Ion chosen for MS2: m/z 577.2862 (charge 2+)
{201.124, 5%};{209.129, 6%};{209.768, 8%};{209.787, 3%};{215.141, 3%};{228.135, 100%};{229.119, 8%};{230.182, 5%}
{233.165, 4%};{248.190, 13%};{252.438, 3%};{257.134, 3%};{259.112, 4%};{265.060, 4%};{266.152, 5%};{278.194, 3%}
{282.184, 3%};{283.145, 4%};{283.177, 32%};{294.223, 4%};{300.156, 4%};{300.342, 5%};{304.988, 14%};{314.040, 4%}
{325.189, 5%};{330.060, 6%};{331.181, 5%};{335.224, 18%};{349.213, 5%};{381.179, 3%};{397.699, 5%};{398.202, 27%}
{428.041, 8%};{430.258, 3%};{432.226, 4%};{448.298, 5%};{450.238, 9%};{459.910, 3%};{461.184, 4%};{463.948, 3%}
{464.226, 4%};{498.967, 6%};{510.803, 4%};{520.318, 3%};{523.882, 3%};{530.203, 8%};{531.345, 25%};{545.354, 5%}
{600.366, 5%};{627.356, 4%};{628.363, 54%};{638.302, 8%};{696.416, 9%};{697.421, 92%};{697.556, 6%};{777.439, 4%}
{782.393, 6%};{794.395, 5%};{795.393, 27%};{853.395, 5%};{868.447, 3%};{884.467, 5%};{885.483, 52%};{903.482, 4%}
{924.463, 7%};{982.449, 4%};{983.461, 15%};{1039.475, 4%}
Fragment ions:
- 228.14: b3
- 230.18: y2-18
- 248.19: y2
- 265.06: int. PS[Phospho]
- 335.22: y3
- 349.21: y7-98^2
- 398.20: y7^2
- 461.18: int. PS[Phospho]PV
- 531.35: y5
- 600.37: y6-98
- 697.42: y7-98
- 795.39: y7
- 885.48: y9-98
- 983.46: y9
Proposed sequence: AVGMPS[Phospho]PVSPK[Label:2H(4)]
Confidence: 0.99
Could also be: none in contention
Elemental formula: C47H77[2H]4N12O17PS | Monoisotopic mass: 1152.5552 Da | Intensity explained: 53% | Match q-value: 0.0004 | Source protein: AF4/FMR2 family member 4 (AFF4, Q9UHB7) | Position in protein: 1050-1060 | Order not shown by the fragments: A1-V2, P5-S6, P7-V8, P10-K11

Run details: This one is from Homo sapiens. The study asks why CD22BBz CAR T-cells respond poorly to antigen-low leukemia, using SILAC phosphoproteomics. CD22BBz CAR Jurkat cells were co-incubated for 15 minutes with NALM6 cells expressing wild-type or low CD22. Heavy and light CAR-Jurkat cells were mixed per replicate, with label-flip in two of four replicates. The sample: strain: Jurkat (CD22BBz CAR clone) co-incubated with NALM6; material: cells; time: 15 min co-incubation; extract: phosphopeptides (TiO2 and Fe-NTA enrichment); fraction: high pH fraction 11. Digestion enzyme: trypsin. Instrument: Q Exactive HF-X (fragmentation by HCD).